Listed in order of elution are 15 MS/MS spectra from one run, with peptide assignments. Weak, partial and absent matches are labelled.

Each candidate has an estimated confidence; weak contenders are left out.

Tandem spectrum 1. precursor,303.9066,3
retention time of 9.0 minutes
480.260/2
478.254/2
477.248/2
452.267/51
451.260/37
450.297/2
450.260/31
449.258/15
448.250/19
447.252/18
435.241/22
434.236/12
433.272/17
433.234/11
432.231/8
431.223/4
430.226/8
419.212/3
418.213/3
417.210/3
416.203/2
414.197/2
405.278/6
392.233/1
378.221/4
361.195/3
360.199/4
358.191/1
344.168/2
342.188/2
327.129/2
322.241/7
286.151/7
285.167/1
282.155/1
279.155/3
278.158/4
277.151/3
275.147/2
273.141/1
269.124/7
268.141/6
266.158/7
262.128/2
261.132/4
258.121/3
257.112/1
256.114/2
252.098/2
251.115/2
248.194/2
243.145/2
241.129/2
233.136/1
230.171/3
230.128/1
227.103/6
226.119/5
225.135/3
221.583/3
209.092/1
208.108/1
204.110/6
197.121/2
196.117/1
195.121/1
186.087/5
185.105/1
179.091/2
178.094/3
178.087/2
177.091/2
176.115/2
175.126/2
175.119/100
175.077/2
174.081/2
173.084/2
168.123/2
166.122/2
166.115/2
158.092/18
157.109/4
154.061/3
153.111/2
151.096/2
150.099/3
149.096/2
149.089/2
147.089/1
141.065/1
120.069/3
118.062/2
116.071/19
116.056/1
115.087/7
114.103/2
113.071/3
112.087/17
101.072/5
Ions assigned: nothing assigned
Call: no peptide assigned

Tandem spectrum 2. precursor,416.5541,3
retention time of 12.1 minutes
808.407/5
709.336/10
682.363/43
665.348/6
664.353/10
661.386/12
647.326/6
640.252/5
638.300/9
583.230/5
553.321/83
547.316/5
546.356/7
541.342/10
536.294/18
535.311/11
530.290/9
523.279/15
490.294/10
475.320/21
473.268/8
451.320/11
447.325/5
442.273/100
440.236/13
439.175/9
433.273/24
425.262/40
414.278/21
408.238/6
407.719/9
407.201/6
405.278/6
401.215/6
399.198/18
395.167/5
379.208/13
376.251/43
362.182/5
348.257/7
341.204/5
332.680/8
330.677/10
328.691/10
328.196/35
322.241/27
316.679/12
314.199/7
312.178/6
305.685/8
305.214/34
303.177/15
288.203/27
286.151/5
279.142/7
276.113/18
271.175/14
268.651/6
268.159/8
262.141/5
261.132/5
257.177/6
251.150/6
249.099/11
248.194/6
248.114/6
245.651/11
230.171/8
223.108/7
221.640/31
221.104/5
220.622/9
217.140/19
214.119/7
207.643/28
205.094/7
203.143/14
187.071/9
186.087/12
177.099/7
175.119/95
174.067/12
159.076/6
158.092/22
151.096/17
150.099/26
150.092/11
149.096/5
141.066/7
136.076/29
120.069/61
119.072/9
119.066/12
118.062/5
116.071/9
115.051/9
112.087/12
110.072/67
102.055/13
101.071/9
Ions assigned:
- Imm-Q, 101.071
- Imm-H, 110.072
- Imm-R-NH3, 112.087
- y1-NH3, 158.092
- y1, 175.119
- y3++, 220.622
- y2-NH3, 286.151
- y2, 303.177
- whole tag, 305.214
- a1, 348.257
- b1, 376.251
- y3, 440.236
- a2, 447.325
- b2, 475.320
- b3, 546.356
- y5-CH4SO, 638.300
- b4, 661.386
- y6-CH4SO, 709.336
- y7-CH4SO, 808.407
Call: (tmtpro)-AVADM(ox)HQR - strong
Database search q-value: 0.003

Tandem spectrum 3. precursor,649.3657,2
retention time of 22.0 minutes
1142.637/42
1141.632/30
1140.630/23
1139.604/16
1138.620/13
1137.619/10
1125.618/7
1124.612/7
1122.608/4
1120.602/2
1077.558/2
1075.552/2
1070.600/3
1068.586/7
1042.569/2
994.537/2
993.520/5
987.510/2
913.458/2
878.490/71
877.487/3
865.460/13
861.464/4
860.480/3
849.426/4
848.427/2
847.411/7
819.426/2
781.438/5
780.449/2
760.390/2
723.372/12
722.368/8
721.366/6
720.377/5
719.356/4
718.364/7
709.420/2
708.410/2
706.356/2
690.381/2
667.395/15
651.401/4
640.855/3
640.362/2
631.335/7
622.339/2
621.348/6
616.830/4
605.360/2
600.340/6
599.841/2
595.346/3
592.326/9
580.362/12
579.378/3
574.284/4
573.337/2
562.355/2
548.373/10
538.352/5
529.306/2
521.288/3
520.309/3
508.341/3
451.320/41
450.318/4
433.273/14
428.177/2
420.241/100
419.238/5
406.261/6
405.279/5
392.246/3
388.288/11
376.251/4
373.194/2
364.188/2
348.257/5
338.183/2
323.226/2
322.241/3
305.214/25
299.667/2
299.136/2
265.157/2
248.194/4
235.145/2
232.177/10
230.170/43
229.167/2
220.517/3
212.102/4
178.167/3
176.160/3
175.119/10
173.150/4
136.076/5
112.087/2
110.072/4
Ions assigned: nothing assigned
Call: unidentified

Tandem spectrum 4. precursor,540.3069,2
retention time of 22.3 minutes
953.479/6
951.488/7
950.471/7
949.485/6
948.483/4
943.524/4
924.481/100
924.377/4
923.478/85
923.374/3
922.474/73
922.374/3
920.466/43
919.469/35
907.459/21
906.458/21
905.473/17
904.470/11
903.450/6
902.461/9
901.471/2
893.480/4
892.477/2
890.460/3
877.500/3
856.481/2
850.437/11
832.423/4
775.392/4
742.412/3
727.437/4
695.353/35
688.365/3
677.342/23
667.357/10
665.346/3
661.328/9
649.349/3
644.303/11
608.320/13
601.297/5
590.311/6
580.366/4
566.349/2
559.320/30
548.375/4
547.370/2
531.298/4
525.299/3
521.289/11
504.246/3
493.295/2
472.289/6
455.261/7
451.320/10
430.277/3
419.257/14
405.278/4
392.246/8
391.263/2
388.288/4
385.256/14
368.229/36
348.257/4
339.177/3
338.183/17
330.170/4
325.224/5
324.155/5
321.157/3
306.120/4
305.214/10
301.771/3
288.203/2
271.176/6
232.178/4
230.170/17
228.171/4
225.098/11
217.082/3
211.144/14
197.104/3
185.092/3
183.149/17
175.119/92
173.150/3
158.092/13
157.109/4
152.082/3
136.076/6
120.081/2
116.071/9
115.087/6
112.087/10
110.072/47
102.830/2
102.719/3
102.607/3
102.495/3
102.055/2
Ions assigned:
- Imm-E, 102.055
- Imm-R-NH3, 112.087
- y1-H2O, 157.109
- y1-NH3, 158.092
- y1, 175.119
- y2-NH3, 271.176
- y2, 288.203
- whole tag, 305.214
- y3-NH3, 368.229
- y3, 385.256
- b1, 392.246
- y4-NH3, 455.261
- y4, 472.289
- a2, 493.295
- b2, 521.289
- precursor-H2O++, 531.298
- y5, 559.320
- b3-H2O, 590.311
- b3, 608.320
- a4, 667.357
- b4-H2O, 677.342
- y6, 688.365
- b4, 695.353
Call: (tmtpro)-SESSPIR - strong
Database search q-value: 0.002

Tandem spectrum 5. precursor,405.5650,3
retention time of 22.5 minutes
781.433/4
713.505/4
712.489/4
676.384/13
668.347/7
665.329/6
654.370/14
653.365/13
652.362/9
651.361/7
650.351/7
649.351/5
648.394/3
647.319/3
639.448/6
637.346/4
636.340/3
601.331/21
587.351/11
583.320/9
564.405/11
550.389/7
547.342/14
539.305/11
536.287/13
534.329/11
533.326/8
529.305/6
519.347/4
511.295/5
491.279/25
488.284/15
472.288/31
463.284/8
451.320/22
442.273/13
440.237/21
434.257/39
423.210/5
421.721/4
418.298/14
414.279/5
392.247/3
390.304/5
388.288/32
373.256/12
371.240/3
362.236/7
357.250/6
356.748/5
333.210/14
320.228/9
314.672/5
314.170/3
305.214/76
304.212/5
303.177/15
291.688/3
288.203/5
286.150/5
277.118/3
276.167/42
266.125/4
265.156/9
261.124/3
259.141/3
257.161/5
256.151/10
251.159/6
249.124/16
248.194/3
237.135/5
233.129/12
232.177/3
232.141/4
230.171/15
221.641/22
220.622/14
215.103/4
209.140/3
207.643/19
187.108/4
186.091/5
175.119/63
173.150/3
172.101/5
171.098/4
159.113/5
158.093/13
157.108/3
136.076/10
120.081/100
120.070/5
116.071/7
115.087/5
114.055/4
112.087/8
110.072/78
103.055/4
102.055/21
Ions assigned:
- Imm-E, 102.055
- Imm-H, 110.072
- Imm-R-NH3, 112.087
- y1-H2O, 157.108
- y1-NH3, 158.093
- y1, 175.119
- y3++, 220.622
- y2-NH3, 286.150
- y2, 303.177
- whole tag, 305.214
- y3-NH3, 423.210
- b1, 434.257
- y3, 440.237
- a2, 519.347
- y4, 539.305
- b2, 547.342
- a3, 648.394
- y5, 668.347
- b3, 676.384
- y6, 781.433
Call: (tmtpro)-ELEVHQR - strong

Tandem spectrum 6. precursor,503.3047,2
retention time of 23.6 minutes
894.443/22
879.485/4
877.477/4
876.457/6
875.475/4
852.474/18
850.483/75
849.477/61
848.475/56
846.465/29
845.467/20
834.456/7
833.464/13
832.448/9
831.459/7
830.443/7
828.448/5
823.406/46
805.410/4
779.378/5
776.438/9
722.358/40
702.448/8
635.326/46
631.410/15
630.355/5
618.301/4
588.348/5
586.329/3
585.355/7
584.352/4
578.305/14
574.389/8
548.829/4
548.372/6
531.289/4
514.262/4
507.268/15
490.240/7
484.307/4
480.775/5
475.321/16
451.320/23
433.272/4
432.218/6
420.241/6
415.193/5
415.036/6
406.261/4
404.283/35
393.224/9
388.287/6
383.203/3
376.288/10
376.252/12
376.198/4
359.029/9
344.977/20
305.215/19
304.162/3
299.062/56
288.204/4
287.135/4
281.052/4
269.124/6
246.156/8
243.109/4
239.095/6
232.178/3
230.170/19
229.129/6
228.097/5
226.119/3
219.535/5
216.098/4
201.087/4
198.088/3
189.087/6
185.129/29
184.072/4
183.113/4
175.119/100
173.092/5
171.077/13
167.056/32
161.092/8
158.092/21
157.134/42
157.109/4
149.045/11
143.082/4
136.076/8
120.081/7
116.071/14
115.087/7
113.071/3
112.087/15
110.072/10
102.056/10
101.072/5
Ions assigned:
- Imm-E, 102.056
- Imm-R-NH3, 112.087
- y1-H2O, 157.109
- y1-NH3, 158.092
- y1, 175.119
- y2-NH3, 287.135
- y2, 304.162
- whole tag, 305.215
- b1, 376.252
- y4-NH3, 415.193
- y4, 432.218
- b2, 475.321
- y5-NH3, 514.262
- y5, 531.289
- b3, 574.389
- y6, 630.355
- b4, 631.410
- b5, 702.448
Call: (tmtpro)-AVVGAER - moderate

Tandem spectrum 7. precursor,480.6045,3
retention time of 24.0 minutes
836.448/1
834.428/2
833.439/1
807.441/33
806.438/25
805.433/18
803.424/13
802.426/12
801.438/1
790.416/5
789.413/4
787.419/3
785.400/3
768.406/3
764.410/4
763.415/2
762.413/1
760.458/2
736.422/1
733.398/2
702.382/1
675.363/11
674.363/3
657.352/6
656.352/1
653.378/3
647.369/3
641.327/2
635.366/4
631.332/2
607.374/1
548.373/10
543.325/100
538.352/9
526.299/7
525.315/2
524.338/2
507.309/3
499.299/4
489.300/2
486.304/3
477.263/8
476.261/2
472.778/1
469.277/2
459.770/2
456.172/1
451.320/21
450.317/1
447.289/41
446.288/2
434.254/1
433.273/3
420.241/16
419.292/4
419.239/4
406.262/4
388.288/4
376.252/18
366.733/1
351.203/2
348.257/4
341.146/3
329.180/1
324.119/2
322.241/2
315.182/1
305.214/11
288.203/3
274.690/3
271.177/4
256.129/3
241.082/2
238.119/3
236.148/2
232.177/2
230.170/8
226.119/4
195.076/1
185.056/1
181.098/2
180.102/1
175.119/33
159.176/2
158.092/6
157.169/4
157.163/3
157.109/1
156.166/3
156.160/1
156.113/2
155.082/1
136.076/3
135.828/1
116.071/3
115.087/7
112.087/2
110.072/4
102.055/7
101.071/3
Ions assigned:
- Imm-Q, 101.071
- whole tag, 305.214
- a1, 348.257
- b1, 376.252
- a2, 419.292
- b2, 447.289
- y1, 451.320
- y2, 538.352
- y3-H2O, 635.366
- y3, 653.378
- y4, 768.406
- b5, 787.419
Call: (tmtpro)-AAPQDDSK(tmtpro) - strong
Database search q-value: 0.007

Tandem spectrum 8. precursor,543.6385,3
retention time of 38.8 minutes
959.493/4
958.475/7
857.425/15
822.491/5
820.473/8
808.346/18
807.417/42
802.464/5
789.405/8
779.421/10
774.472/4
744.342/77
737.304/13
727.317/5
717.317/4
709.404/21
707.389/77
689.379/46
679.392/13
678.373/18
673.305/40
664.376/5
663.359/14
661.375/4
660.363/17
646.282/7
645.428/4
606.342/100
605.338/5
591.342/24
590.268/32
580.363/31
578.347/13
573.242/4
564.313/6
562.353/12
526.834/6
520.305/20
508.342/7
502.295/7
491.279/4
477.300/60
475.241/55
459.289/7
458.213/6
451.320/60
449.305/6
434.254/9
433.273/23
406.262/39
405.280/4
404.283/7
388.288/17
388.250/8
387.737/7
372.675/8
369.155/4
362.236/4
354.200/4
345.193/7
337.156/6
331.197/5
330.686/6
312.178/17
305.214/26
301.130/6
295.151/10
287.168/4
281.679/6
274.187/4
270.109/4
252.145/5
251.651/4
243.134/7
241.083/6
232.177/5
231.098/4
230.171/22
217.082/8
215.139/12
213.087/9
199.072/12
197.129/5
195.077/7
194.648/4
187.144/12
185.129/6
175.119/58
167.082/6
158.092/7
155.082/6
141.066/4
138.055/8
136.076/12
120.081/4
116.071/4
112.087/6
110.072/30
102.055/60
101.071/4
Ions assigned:
- Imm-Q, 101.071
- Imm-E, 102.055
- y2-H2O++, 281.679
- whole tag, 305.214
- a1, 405.280
- b1, 433.273
- y1, 451.320
- b2-H2O, 502.295
- b2, 520.305
- y2-H2O, 562.353
- y2, 580.363
- b3, 591.342
- b4-H2O, 660.363
- b4, 678.373
- y3, 709.404
- a5, 779.421
- b5-H2O, 789.405
- b5, 807.417
- y4, 822.491
Call: (tmtpro)-QSASELEEK(tmtpro) - very strong
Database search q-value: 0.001

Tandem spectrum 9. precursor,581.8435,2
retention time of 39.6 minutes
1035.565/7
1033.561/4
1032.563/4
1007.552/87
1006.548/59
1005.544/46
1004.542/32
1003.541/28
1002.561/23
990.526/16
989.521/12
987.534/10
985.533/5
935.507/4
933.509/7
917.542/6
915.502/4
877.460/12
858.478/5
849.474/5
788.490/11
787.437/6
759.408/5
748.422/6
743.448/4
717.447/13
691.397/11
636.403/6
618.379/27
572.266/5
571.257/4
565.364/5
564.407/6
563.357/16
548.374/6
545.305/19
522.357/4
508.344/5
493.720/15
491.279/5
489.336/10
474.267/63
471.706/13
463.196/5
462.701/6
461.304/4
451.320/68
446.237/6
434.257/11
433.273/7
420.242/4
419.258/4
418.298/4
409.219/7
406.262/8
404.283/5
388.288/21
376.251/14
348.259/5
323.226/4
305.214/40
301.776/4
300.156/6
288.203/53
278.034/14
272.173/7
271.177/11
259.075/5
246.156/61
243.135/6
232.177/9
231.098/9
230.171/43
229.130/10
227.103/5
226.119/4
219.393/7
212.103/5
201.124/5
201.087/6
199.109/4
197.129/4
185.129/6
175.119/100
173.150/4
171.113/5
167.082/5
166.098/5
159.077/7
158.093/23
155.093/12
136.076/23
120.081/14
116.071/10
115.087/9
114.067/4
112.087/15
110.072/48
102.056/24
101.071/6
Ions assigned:
- Imm-E, 102.056
- Imm-R-NH3, 112.087
- y1-NH3, 158.093
- y1, 175.119
- y2-NH3, 229.130
- y2, 246.156
- int EVA, 300.156
- whole tag, 305.214
- a1, 348.259
- b1, 376.251
- y4, 446.237
- b2, 489.336
- y5, 545.305
- b3, 618.379
- b4, 717.447
- y7, 787.437
- b5, 788.490
Call: (tmtpro)-AIEVAEAR - strong
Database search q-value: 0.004; Protein: Probable alkaline/neutral invertase B (INVB, Q9SW48); Protein's organism: Arabidopsis thaliana
Probable co-eluting peptide: (tmtpro)-TGLDGEIR (2+, m/z 582.83): y2 288.203, y4 474.267, b4 691.397, b5 748.422, b6 877.460

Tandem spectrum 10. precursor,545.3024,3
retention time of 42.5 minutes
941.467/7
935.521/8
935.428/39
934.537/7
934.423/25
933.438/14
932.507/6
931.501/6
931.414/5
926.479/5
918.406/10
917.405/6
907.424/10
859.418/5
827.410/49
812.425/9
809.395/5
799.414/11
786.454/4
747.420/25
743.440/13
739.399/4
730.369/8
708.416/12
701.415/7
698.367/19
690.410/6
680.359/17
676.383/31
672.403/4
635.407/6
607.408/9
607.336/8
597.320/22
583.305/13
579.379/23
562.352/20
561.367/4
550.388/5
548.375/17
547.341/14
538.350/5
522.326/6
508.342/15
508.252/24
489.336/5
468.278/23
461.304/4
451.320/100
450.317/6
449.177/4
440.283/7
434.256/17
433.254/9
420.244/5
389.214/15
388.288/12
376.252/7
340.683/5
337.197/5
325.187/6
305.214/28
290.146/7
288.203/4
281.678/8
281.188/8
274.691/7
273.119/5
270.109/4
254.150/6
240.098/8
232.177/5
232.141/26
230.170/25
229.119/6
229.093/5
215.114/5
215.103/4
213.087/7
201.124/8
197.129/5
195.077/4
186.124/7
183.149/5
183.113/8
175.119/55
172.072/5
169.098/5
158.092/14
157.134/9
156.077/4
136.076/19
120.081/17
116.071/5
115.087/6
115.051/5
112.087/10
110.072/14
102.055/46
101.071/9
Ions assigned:
- Imm-Q, 101.071
- Imm-E, 102.055
- Imm-Y, 136.076
- y2-NH3++, 281.678
- whole tag, 305.214
- a1, 440.283
- y1, 451.320
- b1, 468.278
- y2-H2O, 561.367
- y2-NH3, 562.352
- y2, 579.379
- b2, 597.320
- b3-H2O, 680.359
- y3-H2O, 690.410
- b3, 698.367
- y3, 708.416
- a4, 799.414
- b4-H2O, 809.395
- b4, 827.410
- b5, 926.479
Call: (tmtpro)-YETEVEQK(tmtpro) - strong
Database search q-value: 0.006

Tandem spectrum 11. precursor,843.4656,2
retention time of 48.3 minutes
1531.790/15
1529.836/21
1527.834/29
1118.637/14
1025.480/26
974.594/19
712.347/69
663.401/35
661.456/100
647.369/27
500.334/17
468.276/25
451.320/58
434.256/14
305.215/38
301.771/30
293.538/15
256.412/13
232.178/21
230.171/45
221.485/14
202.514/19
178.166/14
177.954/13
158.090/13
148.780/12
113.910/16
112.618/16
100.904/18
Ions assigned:
- whole tag, 305.215
- y1, 451.320
- b1, 468.276
- y3, 661.456
- b3, 712.347
- y6, 974.594
- b6, 1025.480
Call: (tmtpro)-YEDSPEPIK(tmtpro) - weak

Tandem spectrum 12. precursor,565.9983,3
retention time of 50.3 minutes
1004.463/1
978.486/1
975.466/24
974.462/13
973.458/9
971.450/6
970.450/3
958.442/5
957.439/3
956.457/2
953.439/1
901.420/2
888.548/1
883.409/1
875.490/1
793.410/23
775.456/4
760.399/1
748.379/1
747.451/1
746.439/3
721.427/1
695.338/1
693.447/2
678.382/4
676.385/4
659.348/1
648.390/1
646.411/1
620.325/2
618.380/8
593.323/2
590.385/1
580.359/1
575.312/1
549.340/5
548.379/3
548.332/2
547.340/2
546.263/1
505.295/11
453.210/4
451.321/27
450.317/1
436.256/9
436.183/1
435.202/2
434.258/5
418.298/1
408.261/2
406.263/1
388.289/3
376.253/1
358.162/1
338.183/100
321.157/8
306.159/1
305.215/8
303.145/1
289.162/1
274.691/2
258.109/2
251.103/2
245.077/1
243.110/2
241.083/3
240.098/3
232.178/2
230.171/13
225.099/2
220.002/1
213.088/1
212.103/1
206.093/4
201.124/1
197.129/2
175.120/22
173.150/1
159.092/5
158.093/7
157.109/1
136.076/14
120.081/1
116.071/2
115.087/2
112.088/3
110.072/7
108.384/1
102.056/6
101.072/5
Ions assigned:
- Imm-Q, 101.072
- Imm-E, 102.056
- whole tag, 305.215
- a1, 406.263
- b1, 434.258
- y1, 451.321
- b2, 505.295
- a3, 590.385
- b3, 618.380
- y3, 693.447
- b4, 746.439
Call: (tmtpro)-EALQEQELK(tmtpro) - strong
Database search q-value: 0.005

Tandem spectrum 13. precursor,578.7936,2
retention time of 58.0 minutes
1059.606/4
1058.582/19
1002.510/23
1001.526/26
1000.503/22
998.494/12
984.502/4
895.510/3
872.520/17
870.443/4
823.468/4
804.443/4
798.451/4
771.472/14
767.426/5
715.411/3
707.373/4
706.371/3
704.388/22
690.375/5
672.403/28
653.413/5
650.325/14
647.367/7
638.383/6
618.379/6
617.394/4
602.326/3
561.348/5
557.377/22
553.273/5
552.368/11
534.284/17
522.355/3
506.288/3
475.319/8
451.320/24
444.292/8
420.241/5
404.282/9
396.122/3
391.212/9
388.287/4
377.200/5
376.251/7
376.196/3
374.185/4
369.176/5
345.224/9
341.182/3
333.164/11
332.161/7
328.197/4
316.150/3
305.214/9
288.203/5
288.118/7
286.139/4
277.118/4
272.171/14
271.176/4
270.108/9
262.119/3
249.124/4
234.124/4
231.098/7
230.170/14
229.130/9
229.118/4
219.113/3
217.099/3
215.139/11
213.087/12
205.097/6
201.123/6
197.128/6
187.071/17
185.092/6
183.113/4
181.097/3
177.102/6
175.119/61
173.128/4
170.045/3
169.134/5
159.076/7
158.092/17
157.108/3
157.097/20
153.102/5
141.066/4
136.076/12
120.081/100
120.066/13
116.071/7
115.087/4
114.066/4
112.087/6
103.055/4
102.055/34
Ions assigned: nothing assigned
Call: no reliable match

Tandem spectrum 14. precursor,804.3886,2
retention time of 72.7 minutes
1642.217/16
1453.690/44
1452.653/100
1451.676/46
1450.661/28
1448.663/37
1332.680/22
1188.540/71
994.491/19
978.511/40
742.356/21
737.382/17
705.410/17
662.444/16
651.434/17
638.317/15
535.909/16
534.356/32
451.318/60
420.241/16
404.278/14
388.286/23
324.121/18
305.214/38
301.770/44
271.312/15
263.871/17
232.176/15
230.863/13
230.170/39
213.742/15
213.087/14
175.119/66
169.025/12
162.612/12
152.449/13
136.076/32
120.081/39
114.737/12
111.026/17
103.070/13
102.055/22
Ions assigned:
- Imm-E, 102.055
- Imm-F, 120.081
- Imm-Y, 136.076
- y1, 175.119
- whole tag, 305.214
- b1, 420.241
- b3, 638.317
- b4, 737.382
- y5, 742.356
- b6, 994.491
- y9, 1188.540
Call: (tmtpro)-DSMVEQYFER - strong
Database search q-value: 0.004

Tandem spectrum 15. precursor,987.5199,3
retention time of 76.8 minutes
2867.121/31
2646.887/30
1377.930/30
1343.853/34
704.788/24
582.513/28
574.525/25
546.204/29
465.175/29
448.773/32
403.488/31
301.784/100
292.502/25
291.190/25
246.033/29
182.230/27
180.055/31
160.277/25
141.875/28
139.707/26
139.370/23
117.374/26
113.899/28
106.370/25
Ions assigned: nothing assigned
Call: unidentified

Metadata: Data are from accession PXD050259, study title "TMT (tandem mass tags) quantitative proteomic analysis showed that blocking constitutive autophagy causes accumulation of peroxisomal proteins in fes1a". Source species: Arabidopsis thaliana. Sample conditions: material: seedlings; medium: MS solid medium. The proteins were cleaved with trypsin. Spectra from Q Exactive HF, fragmentation method HCD.